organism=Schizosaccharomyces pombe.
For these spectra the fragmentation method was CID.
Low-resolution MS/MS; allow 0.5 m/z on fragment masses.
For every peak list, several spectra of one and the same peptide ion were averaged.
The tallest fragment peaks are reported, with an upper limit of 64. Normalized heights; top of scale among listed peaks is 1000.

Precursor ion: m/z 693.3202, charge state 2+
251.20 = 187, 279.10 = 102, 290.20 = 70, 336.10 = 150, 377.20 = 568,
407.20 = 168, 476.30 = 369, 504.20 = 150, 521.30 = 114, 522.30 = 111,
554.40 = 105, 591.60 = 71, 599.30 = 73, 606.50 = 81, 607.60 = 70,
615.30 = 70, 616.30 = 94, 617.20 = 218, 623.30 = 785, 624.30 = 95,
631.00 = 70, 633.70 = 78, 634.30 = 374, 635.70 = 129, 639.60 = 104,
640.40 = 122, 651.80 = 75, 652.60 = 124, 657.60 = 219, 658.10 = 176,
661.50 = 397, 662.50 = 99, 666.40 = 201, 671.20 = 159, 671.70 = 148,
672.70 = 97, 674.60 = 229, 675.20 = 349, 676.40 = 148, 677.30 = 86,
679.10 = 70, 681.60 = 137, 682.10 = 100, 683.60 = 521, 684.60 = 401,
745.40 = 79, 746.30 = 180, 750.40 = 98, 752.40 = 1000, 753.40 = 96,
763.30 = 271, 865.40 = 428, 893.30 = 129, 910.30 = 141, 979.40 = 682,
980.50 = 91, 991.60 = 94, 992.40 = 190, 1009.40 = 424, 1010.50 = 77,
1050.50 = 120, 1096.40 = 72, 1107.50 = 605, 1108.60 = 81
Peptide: DYGANLEFVSDR
Assignment confidence: high, 99%
Not ruled out: none found
Mods: none | Monoisotopic mass: 1384.6259 Da | Explained intensity: 63% | Bond coverage: 9 of 11 | Source protein: Eukaryotic peptide chain release factor subunit 1 (sup45, P79063) | Residues: 383-394 | Species: Schizosaccharomyces pombe | Order taken from the database: D1-Y2, D11-R12
Peaks accounted for:
251.20	a2
279.10	b2
290.20	y2
336.10	b3
377.20	y3
407.20	b4
476.30	y4
504.20	b5-NH3
521.30	b5
554.40	y10 2+
616.30	b6-H2O
617.20	b6-NH3
623.30	y5
624.30	y5 iso1
634.30	b6
745.40	b7-H2O
746.30	b7-NH3
752.40	y6
753.40	y6 iso1
763.30	b7
865.40	y7
893.30	b8-NH3
910.30	b8
979.40	y8
980.50	y8 iso1
992.40	b9-NH3
1009.40	b9
1010.50	b9 iso1
1050.50	y9
1096.40	b10
1107.50	y10
1108.60	y10 iso1